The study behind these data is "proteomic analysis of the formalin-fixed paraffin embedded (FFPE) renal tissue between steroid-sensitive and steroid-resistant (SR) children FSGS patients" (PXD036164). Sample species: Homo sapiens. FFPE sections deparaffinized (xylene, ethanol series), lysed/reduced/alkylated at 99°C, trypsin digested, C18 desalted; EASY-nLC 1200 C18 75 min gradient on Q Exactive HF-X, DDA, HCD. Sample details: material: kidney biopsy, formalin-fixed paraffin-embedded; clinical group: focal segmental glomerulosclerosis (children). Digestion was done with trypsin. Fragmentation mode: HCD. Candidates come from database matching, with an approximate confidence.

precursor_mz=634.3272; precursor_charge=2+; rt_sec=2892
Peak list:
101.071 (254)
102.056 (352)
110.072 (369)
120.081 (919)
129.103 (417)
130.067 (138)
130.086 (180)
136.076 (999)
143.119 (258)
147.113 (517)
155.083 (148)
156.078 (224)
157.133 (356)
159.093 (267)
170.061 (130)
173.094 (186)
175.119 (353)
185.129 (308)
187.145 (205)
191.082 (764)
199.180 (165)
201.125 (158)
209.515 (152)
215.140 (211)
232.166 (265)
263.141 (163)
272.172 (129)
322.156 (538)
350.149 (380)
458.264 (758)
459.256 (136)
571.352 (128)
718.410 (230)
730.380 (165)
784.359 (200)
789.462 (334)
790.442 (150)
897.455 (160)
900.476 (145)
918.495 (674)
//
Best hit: YWEAFLPE(me)AK
Posterior probability: 55%
Annotation:
mz,ion
102.06,imm(E)
120.08,imm(F)
129.10,y1-H2O
130.09,y1-NH3
136.08,imm(Y)
147.11,y1
159.09,imm(W)
201.13,y2-NH3
322.16,a2
350.15,b2
458.26,y4
571.35,y5
718.41,y6
789.46,y7
900.48,y8-H2O
918.50,y8